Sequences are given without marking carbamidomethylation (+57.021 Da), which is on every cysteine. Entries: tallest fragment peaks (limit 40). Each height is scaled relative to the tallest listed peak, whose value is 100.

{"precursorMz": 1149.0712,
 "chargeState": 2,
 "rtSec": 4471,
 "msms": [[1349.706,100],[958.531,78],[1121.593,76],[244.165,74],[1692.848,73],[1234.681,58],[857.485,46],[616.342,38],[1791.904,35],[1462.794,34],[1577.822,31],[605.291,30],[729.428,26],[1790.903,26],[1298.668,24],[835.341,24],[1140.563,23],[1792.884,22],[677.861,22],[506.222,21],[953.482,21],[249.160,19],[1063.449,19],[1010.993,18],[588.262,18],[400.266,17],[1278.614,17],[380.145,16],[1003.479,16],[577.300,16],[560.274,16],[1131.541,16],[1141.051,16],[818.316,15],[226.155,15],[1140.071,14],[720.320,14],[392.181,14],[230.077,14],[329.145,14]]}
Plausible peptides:
* LYDNVDDIDLYTGALSERPK (confident)
PTMs: none; Calculated mass: 2296.1223 Da; Intensity explained: 84%; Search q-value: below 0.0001; Neutral mass: 2296.128 Da
Annotation:
* 1349.706 = y12
* 958.531 = y9
* 1121.593 = y10
* 244.165 = y2
* 1692.848 = y15
* 1234.681 = y11
* 857.485 = y8
* 616.342 = y5
* 1791.904 = y16
* 1462.794 = y13
* 1577.822 = y14
* 605.291 = b5
* 729.428 = y6
* 835.341 = b7
* 1140.563 = parent-NH3 2+
* 506.222 = b4
* 953.482 = y17 2+
* 249.160 = a2
* 1063.449 = b9
* 1010.993 = y18 2+
* 588.262 = b5-NH3
* 400.266 = y3
* 577.300 = a5
* 818.316 = b7-NH3
* 226.155 = y2-H2O
* 1140.071 = parent-H2O 2+
* 720.320 = b6
* 392.181 = b3
* 230.077 = int(DN)
* 329.145 = int(DNV)

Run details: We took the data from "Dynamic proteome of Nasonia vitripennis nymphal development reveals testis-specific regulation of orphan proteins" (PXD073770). This sample is of Nasonia vitripennis origin. Protein digestion was performed with trypsin. The experiment used Q Exactive HF as its mass spectrometer.